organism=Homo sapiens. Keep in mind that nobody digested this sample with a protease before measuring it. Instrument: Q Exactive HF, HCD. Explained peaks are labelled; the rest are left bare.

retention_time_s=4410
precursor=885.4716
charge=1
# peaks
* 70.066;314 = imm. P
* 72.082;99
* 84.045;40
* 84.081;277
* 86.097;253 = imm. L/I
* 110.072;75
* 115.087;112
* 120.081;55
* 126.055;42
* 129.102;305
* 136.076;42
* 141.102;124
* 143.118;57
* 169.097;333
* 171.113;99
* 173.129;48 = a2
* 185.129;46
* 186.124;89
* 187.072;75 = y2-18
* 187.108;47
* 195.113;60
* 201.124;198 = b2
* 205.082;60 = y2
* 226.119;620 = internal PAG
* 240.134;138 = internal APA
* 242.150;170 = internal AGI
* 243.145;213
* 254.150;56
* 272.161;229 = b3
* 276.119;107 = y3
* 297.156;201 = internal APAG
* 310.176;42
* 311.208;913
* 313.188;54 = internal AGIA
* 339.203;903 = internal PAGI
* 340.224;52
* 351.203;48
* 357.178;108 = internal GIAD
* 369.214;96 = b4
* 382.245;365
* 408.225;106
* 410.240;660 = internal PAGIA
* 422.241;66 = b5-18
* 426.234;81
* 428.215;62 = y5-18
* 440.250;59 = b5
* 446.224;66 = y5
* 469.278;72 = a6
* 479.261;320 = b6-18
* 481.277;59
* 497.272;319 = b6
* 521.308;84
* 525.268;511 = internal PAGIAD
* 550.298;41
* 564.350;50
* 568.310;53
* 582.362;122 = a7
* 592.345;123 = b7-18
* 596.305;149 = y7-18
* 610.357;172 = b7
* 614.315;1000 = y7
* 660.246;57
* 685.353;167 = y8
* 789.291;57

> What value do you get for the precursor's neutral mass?
884.464 Da; that is (m/z − 1.00728) times 1.

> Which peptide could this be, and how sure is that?
#1 SLAPAGIADA [99%]

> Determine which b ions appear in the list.
b2, b3, b4, b5, b6 and b7.